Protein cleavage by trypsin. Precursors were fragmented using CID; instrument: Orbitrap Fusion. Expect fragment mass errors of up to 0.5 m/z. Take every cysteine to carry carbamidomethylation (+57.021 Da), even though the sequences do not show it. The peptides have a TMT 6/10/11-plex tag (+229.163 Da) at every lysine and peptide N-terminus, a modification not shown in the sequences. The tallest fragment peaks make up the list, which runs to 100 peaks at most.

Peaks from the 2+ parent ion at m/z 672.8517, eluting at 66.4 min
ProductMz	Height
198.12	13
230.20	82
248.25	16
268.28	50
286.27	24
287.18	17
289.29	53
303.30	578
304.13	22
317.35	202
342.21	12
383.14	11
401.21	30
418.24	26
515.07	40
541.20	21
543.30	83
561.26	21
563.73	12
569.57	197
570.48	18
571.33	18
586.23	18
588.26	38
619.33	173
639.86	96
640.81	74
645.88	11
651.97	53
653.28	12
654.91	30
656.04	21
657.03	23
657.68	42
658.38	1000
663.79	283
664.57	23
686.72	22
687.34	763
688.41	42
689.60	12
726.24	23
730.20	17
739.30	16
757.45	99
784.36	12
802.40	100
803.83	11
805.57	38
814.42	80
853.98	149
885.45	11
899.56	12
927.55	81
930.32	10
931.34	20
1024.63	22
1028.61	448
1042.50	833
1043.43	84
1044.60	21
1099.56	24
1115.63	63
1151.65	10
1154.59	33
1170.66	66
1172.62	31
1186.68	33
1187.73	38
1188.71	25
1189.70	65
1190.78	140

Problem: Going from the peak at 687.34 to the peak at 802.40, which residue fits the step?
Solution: Delta = 115.06; match: aspartate (D) (residue mass 115.03).

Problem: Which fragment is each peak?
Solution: 303.30 [y3 +GAR] | 418.24 [y4 +D] | 588.26 [y6 +GI] | 687.34 [y7 +V] | 802.40 [y8 +D] | 1028.61 [y10 +PE] | 317.35 [b1 +S] | 543.30 [b3 +PE] | 658.38 [b4 +D] | 757.45 [b5 +V] | 814.42 [b6 +G] | 927.55 [b7 +I] | 1042.50 [b8 +D] | 1099.56 [b9 +G] | 1170.66 [b10 +A] | 401.21 [y4-NH3] | 1024.63 [b8-H2O] | 289.29 [a1] | 663.79 [p-H2O^2] | 688.41 [y7 iso1] | 1043.43 [b8 iso1]

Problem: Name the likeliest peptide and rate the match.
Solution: SPEDVGIDGAR
Estimated confidence: 99%